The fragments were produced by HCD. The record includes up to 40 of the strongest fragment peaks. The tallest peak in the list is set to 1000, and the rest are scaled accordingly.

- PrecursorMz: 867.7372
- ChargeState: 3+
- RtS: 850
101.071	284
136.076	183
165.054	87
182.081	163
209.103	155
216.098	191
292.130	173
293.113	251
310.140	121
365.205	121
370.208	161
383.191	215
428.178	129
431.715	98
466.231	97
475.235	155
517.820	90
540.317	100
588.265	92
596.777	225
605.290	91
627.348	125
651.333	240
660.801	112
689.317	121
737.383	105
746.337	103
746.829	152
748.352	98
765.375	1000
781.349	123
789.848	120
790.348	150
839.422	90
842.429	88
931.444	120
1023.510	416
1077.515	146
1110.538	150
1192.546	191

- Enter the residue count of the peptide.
  Number of residues: 25.

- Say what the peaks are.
  Q immonium = 101.071, Y immonium = 136.076, y1 = 182.081, b2 = 209.103, internal SQ = 216.098, y2-H2O = 292.130, y2-NH3 = 293.113, y2 = 310.140, b3 = 365.205, internal PSGK = 370.208, b7++ = 383.191, internal PSQD = 428.178, b8++ = 431.715, b9-H2O++ = 466.231, b9++ = 475.235, internal PSGKGI = 540.317, b11-NH3++ = 588.265, b11++ = 596.777, b6 = 651.333, b12++ = 660.801, b13++ = 689.317, a7 = 737.383, b14++ = 746.337, b7-NH3 = 748.352, b7 = 765.375, b15-NH3++ = 781.349, b15++ = 789.848, b15++ 13C = 790.348, y8 = 839.422, b9-H2O = 931.444, y10 = 1023.510, b10 = 1077.515, y11 = 1110.538, b11 = 1192.546

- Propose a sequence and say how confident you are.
  AHRGTQNPSQDQGNSPSGKGISSQY [near certain]

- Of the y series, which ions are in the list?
  y1, y2, y8, y10 and y11.

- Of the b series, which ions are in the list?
  b2, b3, b6, b7, b8, b9, b10, b11, b12, b13, b14 and b15.

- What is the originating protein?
  Semenogelin-1 (SEMG1, P04279), residues 135 to 159.

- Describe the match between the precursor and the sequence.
  Against the calculated m/z of 867.7394, the error is -2.5 ppm.